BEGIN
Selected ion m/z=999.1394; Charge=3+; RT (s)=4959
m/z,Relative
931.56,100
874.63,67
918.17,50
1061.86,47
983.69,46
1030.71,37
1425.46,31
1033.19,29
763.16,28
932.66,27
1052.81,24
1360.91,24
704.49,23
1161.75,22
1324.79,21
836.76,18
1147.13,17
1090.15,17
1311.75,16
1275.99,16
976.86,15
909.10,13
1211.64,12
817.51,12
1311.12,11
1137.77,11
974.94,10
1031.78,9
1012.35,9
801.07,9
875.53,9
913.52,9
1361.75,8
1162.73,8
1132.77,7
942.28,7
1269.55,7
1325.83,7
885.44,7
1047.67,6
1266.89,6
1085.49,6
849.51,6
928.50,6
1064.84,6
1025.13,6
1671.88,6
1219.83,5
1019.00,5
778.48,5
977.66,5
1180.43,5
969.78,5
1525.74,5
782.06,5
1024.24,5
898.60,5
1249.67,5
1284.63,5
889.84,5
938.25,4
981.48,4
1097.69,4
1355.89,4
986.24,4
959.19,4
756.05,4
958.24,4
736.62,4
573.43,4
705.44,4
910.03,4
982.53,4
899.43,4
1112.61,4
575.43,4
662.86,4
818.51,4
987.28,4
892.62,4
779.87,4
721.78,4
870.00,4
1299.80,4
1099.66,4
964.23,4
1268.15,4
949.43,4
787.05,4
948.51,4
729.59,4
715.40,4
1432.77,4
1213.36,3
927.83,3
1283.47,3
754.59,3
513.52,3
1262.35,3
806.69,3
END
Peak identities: 575.43 y5; 704.49 y6; 817.51 y7; 874.63 y8; 931.56 y9; 1030.71 y10; 1161.75 y11; 1324.79 y12; 736.62 y13^2; 1213.36 y21^2; 849.51 b8; 1099.66 b10; 1671.88 b15; 836.76 b15^2; 918.17 b16^2; 983.69 b17^2; 1033.19 b18^2; 1061.86 b19^2; 1090.15 b20^2; 1275.99 b23^2; 1311.12 b24^2; 1360.91 b25^2; 1425.46 b26^2; 913.52 y9-18; 909.10 b16-18^2; 1052.81 b19-18^2; 1137.77 b21-18^2; 763.16 b14^2 or y14-18^2; 705.44 y6+i; 818.51 y7+i; 875.53 y8+i; 932.66 y9+i; 1031.78 y10+i; 1162.73 y11+i
Rank 1: GIVN(+0.98)GEYDHLPEQAFYMVGGIEEAVEK
Assignment confidence: confident
Chemical formula: C134H199N31O45S
Explained intensity: 67%
Bond coverage: 16 of 26
Observed mass: 2994.396 Da

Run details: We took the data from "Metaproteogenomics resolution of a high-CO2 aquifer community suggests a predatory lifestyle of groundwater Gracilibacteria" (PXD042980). Proteolysis was carried out with trypsin. Mass spectrometer LTQ Orbitrap Elite, fragmentation CID. Expect fragment mass errors of up to 0.5 m/z.